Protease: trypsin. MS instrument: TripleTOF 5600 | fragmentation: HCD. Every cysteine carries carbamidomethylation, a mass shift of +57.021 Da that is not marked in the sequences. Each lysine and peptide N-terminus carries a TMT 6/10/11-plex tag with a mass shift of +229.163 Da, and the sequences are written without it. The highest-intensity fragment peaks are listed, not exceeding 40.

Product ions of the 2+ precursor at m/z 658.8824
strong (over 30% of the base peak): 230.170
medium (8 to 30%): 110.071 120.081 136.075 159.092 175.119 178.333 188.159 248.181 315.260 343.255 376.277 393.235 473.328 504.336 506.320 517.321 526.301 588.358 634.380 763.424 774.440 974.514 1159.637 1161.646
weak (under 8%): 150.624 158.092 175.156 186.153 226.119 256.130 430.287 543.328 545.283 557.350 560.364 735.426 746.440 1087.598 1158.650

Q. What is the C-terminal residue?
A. R (arginine).

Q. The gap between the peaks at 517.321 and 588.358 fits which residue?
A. Gap of 71.037 observed, consistent with residue mass 71.037 for alanine (A).

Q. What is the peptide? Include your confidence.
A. LSSAWPGTLR, 99%

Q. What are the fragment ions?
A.
m/z 230.170: whole tag
m/z 175.119: y1
m/z 588.358: b4
m/z 343.255: b1
m/z 774.440: b5
m/z 159.092: imm. W
m/z 315.260: a1
m/z 526.301: y5-NH3
m/z 517.321: b3
m/z 974.514: y9
m/z 543.328: y5
m/z 746.440: a5
m/z 560.364: a4
m/z 430.287: b2
m/z 158.092: y1-NH3
m/z 256.130: internal PGT

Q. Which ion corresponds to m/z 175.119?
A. m/z: 175.119 | Ion: y1 | Description: the last residue (R), charge 1+

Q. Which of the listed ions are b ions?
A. b1, b2, b3, b4 and b5.

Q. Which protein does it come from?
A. Heat shock protein beta-8 (HSPB8, Q9UJY1), residues 56 to 65.

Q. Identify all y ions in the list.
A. y1, y5 and y9.